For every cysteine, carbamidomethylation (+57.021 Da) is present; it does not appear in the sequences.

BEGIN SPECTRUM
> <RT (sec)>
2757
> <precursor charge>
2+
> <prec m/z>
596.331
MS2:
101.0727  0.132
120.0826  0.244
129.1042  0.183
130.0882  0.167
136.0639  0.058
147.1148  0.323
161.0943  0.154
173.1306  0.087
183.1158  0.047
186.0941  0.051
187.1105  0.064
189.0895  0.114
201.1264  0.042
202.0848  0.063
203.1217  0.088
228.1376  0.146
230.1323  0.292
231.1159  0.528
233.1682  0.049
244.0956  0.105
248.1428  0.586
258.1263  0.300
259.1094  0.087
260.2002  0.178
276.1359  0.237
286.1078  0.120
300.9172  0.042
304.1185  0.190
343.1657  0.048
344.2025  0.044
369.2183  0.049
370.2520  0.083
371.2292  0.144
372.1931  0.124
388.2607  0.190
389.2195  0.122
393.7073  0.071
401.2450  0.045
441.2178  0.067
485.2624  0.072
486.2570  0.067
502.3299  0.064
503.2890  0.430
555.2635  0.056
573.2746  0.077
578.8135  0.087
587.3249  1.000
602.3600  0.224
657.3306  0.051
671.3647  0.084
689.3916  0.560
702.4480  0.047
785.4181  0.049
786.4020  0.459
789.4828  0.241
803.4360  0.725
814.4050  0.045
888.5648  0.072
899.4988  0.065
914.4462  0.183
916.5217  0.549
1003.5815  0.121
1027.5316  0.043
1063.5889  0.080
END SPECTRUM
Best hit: QFLNSVDQLK
Confidence: 0.99
Runners-up: none
Modified residues: none
Formula: C53H86N14O17
Share of listed intensity explained: 74%
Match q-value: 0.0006
Source protein: L-lactate dehydrogenase (lctE, A0A1D2KFU4)
Protein positions: 294-303
Peaks accounted for: 147.11 (y1), 260.20 (y2), 388.26 (y3), 503.29 (y4), 602.36 (y5), 689.39 (y6), 803.44 (y7), 916.52 (y8), 1063.59 (y9), 276.14 (b2), 389.22 (b3), 129.10 (y1-H2O), 130.09 (y1-NH3), 370.25 (y3-H2O), 371.23 (y3-NH3), 486.26 (y4-NH3), 785.42 (y7-H2O), 786.40 (y7-NH3), 393.71 (y7-NH3++), 899.50 (y8-NH3), 258.13 (b2-H2O), 259.11 (b2-NH3), 372.19 (b3-NH3), 573.27 (b5-NH3), 671.36 (b6-H2O), 914.45 (b8-H2O), 1027.53 (b9-H2O), 101.07 (a1), 248.14 (a2), 587.32 (prec-H2O++), 187.11 (internal SV), 202.08 (internal NS), 228.14 (internal LN), 244.10 (internal DQ), 343.17 (internal VDQ), 120.08 (F immonium)

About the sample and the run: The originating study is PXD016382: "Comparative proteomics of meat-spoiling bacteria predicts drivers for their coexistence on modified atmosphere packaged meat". Experimental condition: material: bacterial cells; medium: meat simulation medium; time: exponential growth phase. Proteins were subjected to digestion with trypsin. MS/MS on Q Exactive HF-X, fragmentation by HCD.